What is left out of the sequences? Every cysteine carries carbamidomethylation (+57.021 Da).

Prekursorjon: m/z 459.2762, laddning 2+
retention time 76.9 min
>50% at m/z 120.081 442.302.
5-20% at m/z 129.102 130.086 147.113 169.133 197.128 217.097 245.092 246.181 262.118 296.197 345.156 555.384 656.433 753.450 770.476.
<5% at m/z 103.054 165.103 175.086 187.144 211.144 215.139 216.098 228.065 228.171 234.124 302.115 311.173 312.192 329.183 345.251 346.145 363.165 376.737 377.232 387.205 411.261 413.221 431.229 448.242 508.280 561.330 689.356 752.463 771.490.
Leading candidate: FNTLPVVK
Estimated probability: 99%
Molecular formula: C44H72N10O11; Calculated mass: 916.5382 Da; Share of listed intensity explained: 87%; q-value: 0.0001; Neutral mass: 916.538 Da
Explained peaks:
147.113: y1
246.181: y2
345.251: y3
442.302: y4
555.384: y5
656.433: y6
770.476: y7
262.118: b2
363.165: b3
129.102: y1-H2O
130.086: y1-NH3
228.171: y2-H2O
752.463: y7-H2O
753.450: y7-NH3
376.737: y7-H2O^2
377.232: y7-NH3^2
245.092: b2-NH3
345.156: b3-H2O
234.124: a2
169.133: int(PV-CO)
187.144: int(TL-CO)
197.128: int(PV)
211.144: int(LP)
215.139: int(TL)
216.098: int(NT)
296.197: int(PVV)
311.173: int(NTL-H2O)
312.192: int(TLP)
329.183: int(NTL)
411.261: int(TLPV)
120.081: immonium F

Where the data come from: Proteolysis: trypsin. Spectra from Q Exactive.